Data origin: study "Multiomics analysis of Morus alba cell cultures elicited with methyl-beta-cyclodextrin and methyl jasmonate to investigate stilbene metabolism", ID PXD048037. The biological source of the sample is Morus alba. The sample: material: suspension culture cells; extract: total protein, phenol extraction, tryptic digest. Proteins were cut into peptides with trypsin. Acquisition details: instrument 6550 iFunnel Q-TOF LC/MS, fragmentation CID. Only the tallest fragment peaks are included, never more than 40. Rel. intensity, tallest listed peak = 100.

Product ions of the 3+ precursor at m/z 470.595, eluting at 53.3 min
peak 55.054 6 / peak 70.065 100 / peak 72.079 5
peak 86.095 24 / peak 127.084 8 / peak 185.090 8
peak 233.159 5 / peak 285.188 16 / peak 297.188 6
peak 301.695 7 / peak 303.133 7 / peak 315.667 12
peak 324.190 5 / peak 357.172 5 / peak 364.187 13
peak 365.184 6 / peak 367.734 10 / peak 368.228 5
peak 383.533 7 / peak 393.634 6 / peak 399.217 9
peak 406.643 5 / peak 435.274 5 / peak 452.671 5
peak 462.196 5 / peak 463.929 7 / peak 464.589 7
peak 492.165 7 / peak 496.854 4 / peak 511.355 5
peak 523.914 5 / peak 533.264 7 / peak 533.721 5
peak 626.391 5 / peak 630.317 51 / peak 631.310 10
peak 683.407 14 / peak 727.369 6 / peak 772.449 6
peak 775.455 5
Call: IK[+43.0058]ILDGPPGTAER (more likely than not); else [+43.0058]-IKILDGPPGTAER (less likely)
Localization is not certain.
From protein: Poly(RC)-binding protein 1 (L484_024555, W9RHP7)
Assigned peaks, taking the likeliest candidate: {"y5": 533.26, "y6 +P": 630.32, "y6(2+)": 315.67, "y7 +P": 727.37, "y7(2+)": 364.19, "b2 +IK[+43.0058]": 285.19, "b4 +IL": 511.36, "b5 +D": 626.39, "b6 +G": 683.41, "precursor-18(3+)": 464.59, "immonium P": 70.07, "immonium L/I": 86.10}